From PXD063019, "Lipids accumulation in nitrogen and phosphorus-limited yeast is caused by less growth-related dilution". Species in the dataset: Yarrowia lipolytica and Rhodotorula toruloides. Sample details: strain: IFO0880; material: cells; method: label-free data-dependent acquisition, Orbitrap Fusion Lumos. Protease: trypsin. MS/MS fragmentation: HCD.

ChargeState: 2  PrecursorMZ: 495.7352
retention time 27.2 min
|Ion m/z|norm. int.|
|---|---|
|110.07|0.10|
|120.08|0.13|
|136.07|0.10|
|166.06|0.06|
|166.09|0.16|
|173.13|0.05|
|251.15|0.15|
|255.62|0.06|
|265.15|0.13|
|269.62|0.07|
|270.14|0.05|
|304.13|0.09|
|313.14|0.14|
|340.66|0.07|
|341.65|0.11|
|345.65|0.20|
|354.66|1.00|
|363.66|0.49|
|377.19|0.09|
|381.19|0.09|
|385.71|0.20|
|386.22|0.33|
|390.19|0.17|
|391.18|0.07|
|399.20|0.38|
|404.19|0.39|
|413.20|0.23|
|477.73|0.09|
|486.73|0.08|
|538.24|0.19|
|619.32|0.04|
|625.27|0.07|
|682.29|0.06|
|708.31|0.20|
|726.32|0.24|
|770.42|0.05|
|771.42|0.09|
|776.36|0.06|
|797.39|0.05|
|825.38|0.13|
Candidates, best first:
  DREHSTVF | good
Mods: none | Chemical formula: C42H63N13O15 | Error: -0.8 ppm | Matched intensity: 60% | Neutral mass: 989.456 Da | Specificity: one end was not made by the enzyme | Order taken from the database: D1-H4
Peak annotations: 110.07 -> Imm-H | 120.08 -> Imm-F | 166.09 -> y1 | 265.15 -> y2 | 269.62 -> b4++ | 304.13 -> b5-H2O++ | 313.14 -> b5++ | 354.66 -> b6-H2O++ | 363.66 -> b6++ | 404.19 -> b7-H2O++ | 413.20 -> b7++ | 486.73 -> p-H2O++ | 538.24 -> b4 | 625.27 -> b5 | 708.31 -> b6-H2O | 726.32 -> b6 | 797.39 -> a7 | 825.38 -> b7